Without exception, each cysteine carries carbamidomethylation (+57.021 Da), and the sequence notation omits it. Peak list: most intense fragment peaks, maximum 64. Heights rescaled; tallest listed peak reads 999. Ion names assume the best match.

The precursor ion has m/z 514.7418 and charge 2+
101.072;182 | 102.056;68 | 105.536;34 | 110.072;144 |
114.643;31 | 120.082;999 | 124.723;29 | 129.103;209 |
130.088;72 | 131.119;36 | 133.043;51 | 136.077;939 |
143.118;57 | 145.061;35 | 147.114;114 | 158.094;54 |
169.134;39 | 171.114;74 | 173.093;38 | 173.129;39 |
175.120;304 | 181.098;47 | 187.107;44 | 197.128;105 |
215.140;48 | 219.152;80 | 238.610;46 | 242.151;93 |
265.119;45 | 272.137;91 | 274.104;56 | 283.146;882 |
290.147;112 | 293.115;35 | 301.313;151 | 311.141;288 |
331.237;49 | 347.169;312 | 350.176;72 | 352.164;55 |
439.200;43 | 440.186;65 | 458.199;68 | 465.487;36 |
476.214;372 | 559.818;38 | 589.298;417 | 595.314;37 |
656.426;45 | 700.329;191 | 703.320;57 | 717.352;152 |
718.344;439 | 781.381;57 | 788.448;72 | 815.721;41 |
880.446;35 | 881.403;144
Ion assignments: 102.056: imm(E) | 120.082: imm(F) | 136.077: imm(Y) | 158.094: y1-NH3 | 175.120: y1 | 238.610: y4²⁺ | 265.119: int(YQ(+0.98)-CO) | 272.137: y2-H2O | 283.146: a2 | 290.147: y2 | 293.115: int(YQ(+0.98)) | 311.141: b2 | 347.169: y3 | 440.186: b3 | 458.199: y4-H2O | 476.214: y4 | 589.298: y5 | 700.329: y6-H2O | 718.344: y6 | 881.403: y7
Proposed sequence: FYQ(+0.98)IEGDR [0.99]
Modified residues: deamidation on Q3; Molecular formula: C46H65N11O16; Explained intensity: 69%; Cleavages seen: 7 of 7; Order not fixed by the main ion series: none

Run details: Derived from Homo sapiens. Conditions of this sample: material: explant culture medium; clinical group: normal (Collins grade 0-1); treatment: mechanical injury + TNF-alpha/IL-6/sIL-6R; dose: 60% strain impact; 25 ng/mL TNF-alpha + 50 ng/mL IL-6 + 250 ng/mL sIL-6R; time: pooled medium days 3-21; medium: low-glucose phenol red-free DMEM. Enzymatic digestion was performed using trypsin. MS instrument: Q Exactive HF-X | fragmentation: HCD.